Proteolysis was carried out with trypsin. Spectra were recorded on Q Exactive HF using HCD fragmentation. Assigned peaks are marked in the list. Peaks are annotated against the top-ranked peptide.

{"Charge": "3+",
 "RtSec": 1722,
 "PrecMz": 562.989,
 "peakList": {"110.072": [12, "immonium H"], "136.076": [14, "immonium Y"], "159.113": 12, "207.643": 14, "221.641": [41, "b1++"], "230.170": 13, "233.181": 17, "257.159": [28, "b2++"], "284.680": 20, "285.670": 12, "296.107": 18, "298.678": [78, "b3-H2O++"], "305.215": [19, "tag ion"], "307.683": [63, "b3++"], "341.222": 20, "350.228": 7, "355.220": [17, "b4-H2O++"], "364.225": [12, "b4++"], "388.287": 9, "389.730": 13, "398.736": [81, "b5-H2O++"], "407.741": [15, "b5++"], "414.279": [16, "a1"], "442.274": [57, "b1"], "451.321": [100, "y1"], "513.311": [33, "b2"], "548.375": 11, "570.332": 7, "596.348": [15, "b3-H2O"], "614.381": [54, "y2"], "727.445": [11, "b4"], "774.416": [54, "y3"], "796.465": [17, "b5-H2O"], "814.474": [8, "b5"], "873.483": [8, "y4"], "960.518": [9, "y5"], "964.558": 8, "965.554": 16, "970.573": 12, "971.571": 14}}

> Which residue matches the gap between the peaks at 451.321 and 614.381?
Gap of 163.060 observed, consistent with residue mass 163.063 for tyrosine (Y).

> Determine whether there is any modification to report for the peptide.
Yes. Modification(s): a TMTpro tag on the N-terminus, carbamidomethylation on C7 and a TMTpro tag on K9.

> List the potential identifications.
  (+304.21)-HATLSVC(+57.02)YK(+304.21): 99%

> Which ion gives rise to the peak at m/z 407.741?
The m/z 407.741 peak is b5++, meaning the first 5 residues (HATLS), charge 2+.

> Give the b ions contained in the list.
b1, b2, b3, b4 and b5.